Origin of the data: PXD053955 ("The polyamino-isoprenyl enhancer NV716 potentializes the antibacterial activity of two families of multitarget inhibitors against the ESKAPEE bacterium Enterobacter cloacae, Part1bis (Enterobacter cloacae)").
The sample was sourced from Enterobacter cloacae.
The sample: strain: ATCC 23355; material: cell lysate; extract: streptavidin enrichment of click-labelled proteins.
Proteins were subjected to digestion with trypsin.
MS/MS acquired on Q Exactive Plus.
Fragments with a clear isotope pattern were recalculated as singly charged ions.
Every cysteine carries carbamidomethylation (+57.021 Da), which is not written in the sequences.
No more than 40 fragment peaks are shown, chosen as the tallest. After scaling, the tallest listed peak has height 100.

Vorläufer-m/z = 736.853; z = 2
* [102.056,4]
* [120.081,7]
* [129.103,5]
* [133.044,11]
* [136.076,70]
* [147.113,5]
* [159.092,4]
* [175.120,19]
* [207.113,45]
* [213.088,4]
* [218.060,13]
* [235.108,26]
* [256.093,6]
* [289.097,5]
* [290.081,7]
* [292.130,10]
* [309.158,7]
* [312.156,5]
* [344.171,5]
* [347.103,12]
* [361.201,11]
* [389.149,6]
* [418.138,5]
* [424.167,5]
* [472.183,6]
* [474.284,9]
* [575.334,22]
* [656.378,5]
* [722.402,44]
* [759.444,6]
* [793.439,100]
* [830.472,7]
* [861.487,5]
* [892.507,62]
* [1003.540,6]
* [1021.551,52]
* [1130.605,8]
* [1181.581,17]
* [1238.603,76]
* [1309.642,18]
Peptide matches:
  YAGCEVAFTLWR [high]
Molecular formula: C68H97N17O18S
Calculated mass: 1471.6918 Da
Intensity explained: 90%
Bond coverage: 11 of 11
Source protein: Beta-galactosidase (lacZ, A0A7H8UJY5)
Residues: 253-264
Neutral mass: 1471.691 Da
Order not fixed by the main ion series: none
Fragment annotation: 102.056: E immonium; 120.081: F immonium; 133.044: C(cam) immonium; 136.076: Y immonium; 159.092: W immonium; 175.120: y1; 207.113: a2; 218.060: int GC; 235.108: b2; 289.097: int AGC; 290.081: int CE; 292.130: b3; 344.171: y2-NH3; 347.103: int GCE; 361.201: y2; 389.149: int CEV; 418.138: int AGCE; 474.284: y3; 575.334: y4; 722.402: y5; 793.439: y6; 892.507: y7; 1003.540: y8-H2O; 1021.551: y8; 1181.581: y9; 1238.603: y10; 1309.642: y11